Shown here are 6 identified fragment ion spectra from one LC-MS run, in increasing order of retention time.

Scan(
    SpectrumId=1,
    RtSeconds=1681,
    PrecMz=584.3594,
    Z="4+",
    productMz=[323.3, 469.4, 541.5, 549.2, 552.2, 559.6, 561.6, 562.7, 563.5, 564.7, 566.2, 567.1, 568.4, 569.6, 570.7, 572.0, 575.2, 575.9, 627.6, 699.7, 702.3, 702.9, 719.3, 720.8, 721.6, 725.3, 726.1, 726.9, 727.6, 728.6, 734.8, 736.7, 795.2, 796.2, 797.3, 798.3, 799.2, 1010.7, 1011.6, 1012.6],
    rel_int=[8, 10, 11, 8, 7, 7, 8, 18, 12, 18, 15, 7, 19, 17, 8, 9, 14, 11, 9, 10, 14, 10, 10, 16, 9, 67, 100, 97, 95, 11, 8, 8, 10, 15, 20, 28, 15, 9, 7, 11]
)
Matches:
#1 (+304.21)-K(+304.21)AEGSPSEGK(+304.21)K(+304.21), probability 90%
Elemental formula: C78[13C]28H180N18[15N]8O30 | Calculated mass: 2333.4061 Da | Observed mass: 2333.408 Da
Peak annotations:
b9++	726.1
b5++	541.5
y8++	699.7
b3++	469.4
y6++	627.6

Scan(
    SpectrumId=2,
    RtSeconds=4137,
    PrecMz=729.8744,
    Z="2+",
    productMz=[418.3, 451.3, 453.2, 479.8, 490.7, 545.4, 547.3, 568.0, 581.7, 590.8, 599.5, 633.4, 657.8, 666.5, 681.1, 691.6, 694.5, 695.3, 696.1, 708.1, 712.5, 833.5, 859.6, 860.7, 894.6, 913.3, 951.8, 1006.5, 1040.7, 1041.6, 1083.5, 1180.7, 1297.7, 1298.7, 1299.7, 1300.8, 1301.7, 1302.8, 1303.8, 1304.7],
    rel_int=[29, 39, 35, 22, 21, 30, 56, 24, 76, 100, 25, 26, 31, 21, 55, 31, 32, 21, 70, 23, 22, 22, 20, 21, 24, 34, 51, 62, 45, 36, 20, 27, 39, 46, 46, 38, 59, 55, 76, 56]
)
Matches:
#1 (+304.21)-ALLC(+57.02)EDMFR, probability 90%
Elemental formula: C57[13C]7H104N14[15N]2O18S2 | Calculated mass: 1457.7331 Da | Observed mass: 1457.734 Da
Peak annotations:
b6	1006.5
y3	453.2
y8	1083.5

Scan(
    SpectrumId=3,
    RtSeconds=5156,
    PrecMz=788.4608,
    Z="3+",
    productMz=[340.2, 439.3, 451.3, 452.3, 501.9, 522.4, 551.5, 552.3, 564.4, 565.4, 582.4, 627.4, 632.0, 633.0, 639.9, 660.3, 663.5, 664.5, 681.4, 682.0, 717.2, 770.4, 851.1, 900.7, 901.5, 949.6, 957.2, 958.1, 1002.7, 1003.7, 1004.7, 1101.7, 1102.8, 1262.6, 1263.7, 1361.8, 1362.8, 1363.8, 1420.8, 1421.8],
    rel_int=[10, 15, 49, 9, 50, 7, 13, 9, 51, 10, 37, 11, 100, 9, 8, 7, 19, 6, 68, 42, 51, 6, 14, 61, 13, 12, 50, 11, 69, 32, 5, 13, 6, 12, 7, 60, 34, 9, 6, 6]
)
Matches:
#1 (+304.21)-NTDSDVNLVVPLEVIK(+304.21), probability 90%
Elemental formula: C93[13C]14H181N21[15N]4O33 | Calculated mass: 2362.3605 Da | Observed mass: 2362.361 Da
Peak annotations:
b9++	632.0
y6	1002.7
b10++	681.4
b14++	900.7
b10	1361.8
y2	564.4
y6++	501.9
b15++	957.2
y1	451.3
b8++	582.4
b10 isotope	1362.8
y6 isotope	1003.7
y3	663.5
b13++	851.1
y7	1101.7
y7++	551.5
b9	1262.6
y2 isotope	565.4
y1 isotope	452.3
b9 isotope	1263.7
y3 isotope	664.5
y7 isotope	1102.8

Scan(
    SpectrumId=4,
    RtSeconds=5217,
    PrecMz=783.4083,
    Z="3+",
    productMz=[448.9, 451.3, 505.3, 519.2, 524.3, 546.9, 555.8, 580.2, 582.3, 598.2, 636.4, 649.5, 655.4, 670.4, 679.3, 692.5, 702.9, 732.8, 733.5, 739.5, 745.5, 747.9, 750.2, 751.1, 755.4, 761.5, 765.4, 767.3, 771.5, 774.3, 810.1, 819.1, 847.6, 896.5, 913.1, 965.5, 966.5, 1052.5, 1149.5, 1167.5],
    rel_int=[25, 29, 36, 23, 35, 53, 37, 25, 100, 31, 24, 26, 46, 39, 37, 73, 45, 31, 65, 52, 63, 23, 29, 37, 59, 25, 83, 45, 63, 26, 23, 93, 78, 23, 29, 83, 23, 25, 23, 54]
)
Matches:
#1 (+304.21)-DSIIYLTADSPNVMTTFR, probability 90%
Elemental formula: C98[13C]7H167N23[15N]2O33S | Calculated mass: 2347.2054 Da | Observed mass: 2347.203 Da
Peak annotations:
y8	965.5
b13++	847.6
b10++	692.5
b4	733.5
y10	1167.5
y5	655.4
y12++	670.4
y4	524.3
y9	1052.5
b5++	448.9
b5	896.5
y8 isotope	966.5

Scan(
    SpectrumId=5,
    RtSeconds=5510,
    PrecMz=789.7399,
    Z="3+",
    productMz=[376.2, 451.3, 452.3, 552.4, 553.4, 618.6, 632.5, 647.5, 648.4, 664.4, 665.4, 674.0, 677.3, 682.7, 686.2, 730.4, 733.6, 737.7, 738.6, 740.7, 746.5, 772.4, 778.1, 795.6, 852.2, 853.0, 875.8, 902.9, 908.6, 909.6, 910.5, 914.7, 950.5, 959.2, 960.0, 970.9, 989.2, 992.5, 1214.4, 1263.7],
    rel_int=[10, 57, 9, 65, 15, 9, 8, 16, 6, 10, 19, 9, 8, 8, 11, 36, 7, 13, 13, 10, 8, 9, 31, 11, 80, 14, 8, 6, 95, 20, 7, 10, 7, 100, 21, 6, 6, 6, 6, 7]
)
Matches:
#1 (+304.21)-APSSDEEC(+57.02)FFDLLTK(+304.21), probability 99%
Elemental formula: C93[13C]14H165N19[15N]4O34S | Calculated mass: 2366.1961 Da | Observed mass: 2366.198 Da
Peak annotations:
b14++	959.2
b13++	908.6
b12++	852.2
y2	552.4
y1	451.3
y3	665.4
y2 isotope	553.4
b10++	737.7
b11++	795.6
b1	376.2
b9++	664.4
y1 isotope	452.3

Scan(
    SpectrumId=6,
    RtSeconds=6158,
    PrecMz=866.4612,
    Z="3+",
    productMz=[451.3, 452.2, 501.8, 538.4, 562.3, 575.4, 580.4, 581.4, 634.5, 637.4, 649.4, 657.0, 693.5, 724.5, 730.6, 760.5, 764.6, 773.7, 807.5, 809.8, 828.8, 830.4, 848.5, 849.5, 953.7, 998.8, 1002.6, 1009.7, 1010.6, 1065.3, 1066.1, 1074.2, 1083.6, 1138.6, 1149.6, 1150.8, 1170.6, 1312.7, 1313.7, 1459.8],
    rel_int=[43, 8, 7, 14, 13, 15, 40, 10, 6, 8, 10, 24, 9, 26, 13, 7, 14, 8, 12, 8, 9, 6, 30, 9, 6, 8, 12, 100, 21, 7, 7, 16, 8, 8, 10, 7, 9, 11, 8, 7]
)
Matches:
#1 (+304.21)-LVDQIEFYFSDENLEK(+304.21), probability 99%
Elemental formula: C107[13C]14H183N21[15N]4O37 | Calculated mass: 2596.3558 Da | Observed mass: 2596.362 Da
Peak annotations:
b14++	1009.7
y1	451.3
y2	580.4
b8++	657.0
b15++	1074.2
b7++	575.4
b9++	730.6
b6	1002.6
y4	807.5
b8	1312.7
y2 isotope	581.4
b7	1149.6
y3	693.5
b10++	773.7
b8 isotope	1313.7
y1 isotope	452.2
y7	1138.6
b9	1459.8
b6++	501.8
b7 isotope	1150.8
b4	760.5
y8-H2O++	634.5

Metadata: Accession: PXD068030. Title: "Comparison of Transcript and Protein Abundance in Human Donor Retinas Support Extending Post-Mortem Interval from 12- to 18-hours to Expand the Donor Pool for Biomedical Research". The material is from Homo sapiens. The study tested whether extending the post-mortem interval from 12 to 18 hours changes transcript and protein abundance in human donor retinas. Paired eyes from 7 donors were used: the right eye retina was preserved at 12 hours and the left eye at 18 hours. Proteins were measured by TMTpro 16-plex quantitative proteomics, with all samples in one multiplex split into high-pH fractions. Experimental condition: material: retina (macular punch inferior to fovea); mixed in multiplex: post-mortem interval 12 h and 18 h, 7 donors; fraction: high pH fraction 27% acetonitrile. The protease used was trypsin. MS instrument: Orbitrap Eclipse | fragmentation: CID. Expect fragment mass errors of up to 0.5 m/z.